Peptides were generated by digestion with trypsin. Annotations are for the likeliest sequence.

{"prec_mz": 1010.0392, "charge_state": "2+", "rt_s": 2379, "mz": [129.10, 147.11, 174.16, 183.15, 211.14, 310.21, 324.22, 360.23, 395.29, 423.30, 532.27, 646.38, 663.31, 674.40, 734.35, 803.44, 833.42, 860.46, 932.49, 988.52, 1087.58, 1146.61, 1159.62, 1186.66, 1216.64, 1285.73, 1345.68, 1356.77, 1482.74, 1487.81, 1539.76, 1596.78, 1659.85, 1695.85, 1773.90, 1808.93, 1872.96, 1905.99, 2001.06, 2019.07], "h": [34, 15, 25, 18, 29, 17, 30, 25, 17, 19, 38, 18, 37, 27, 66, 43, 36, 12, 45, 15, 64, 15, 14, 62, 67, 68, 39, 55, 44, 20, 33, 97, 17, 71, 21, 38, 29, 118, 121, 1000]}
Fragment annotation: 147.11 y1 +K, 360.23 y3 +NV, 532.27 y5 +GD, 663.31 y6 +M, 734.35 y7 +A, 833.42 y8 +V, 932.49 y9 +V, 1159.62 y12 +AGV, 1216.64 y13 +G, 1345.68 y14 +E, 1482.74 y15 +H, 1539.76 y16 +G, 1596.78 y17 +G, 1695.85 y18 +V, 1808.93 y19 +L, 1905.99 y20 +P, 211.14 b2 +LP, 423.30 b4 +LV, 674.40 b7 +GGH, 803.44 b8 +E, 860.46 b9 +G, 988.52 b11 +AG, 1087.58 b12 +V, 1186.66 b13 +V, 1285.73 b14 +V, 1356.77 b15 +A, 1487.81 b16 +M, 1659.85 b18 +GD, 1773.90 b19 +N, 1872.96 b20 +V, 129.10 y1-H2O, 183.15 a2, 2019.07 precursor, 310.21 int. PLV
Proposed peptides:
#1 LPLVGGHEGAGVVVAMGDNVK, probability 99%
PTMs: none
Error: +1.0 ppm
Cleavages seen: 18 of 20
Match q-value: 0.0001
Measured neutral mass: 2018.064 Da